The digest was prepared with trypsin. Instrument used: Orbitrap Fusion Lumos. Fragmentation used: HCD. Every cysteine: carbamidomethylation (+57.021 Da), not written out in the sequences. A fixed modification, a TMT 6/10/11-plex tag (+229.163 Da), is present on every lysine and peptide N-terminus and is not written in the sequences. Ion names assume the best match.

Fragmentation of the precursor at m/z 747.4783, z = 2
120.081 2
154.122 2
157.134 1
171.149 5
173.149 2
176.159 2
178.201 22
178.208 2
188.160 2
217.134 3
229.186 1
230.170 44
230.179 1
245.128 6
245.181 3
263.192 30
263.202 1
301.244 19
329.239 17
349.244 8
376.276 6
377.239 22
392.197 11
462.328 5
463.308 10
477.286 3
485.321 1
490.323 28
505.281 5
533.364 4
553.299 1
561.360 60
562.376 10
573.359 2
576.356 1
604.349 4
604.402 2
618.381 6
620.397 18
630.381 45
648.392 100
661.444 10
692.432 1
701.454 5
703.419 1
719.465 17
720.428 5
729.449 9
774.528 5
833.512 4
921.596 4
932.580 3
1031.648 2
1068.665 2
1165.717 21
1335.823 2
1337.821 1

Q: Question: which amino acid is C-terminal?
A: K, lysine.

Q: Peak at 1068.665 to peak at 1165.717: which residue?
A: They sit 97.052 apart, and that matches proline (P) (residue mass 97.053).

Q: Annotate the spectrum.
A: 376.28 y1+ +K | 463.31 y2+ +S | 562.38 y3+ +V | 661.44 y4+ +V | 774.53 y5+ +I | 921.60 y6+ +F | 1068.67 y7+ +F | 1165.72 y8+ +P | 329.24 b1+ +V | 573.36 b3+ +PF | 720.43 b4+ +F | 833.51 b5+ +I | 932.58 b6+ +V | 1031.65 b7+ +V | 301.24 a1+ | 692.43 a4+ | 120.08 F immonium | 230.17 whole tag

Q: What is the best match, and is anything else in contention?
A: {"VPFFIVVSK": "secure, 99%"}

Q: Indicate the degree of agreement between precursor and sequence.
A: Calculation gives m/z 747.4784, hence an error of -0.2 ppm.

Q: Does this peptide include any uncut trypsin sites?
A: No missed sites.

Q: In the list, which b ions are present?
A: b1, b3, b4, b5, b6 and b7.